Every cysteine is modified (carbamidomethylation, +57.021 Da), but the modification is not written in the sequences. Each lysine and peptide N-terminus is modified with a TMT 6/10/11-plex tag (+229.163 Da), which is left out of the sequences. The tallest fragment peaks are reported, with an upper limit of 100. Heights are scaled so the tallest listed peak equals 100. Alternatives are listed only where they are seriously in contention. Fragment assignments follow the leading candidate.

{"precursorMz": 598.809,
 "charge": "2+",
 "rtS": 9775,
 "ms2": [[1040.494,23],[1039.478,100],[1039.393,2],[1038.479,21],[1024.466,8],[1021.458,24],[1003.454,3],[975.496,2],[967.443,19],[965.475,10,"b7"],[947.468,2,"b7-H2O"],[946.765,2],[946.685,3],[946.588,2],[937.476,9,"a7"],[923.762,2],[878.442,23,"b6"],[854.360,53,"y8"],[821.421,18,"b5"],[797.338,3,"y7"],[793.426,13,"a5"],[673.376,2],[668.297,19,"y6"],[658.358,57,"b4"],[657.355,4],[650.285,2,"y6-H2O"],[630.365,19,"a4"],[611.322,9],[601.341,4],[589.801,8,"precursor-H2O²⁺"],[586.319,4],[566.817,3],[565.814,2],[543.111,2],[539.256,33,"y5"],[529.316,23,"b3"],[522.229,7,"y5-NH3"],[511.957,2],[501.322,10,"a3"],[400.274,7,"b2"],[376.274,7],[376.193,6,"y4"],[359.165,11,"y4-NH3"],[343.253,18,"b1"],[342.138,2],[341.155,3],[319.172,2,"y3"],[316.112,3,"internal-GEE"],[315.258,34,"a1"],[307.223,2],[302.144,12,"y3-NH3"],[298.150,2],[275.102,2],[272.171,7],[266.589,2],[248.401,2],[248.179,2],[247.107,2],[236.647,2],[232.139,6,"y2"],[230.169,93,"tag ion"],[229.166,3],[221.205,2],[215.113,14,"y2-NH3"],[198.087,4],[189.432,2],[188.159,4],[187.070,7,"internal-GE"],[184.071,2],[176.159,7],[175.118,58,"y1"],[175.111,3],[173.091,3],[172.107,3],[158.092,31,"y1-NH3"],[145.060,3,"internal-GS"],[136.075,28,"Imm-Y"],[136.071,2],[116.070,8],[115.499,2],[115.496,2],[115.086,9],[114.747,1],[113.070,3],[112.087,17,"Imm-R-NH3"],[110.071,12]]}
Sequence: IGEEYGSGR
Certainty: 99%
Formula: C48[13C]4H82N13[15N]O18
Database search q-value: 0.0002
Organism: Chlamydomonas reinhardtii
Neutral mass: 1195.603 Da
Residues the ladder does not order: none

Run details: Species sampled: Chlamydomonas reinhardtii. Sample details: method: TMT 6-plex, Q Exactive Plus. The digestion used trypsin. Spectra were acquired by HCD fragmentation.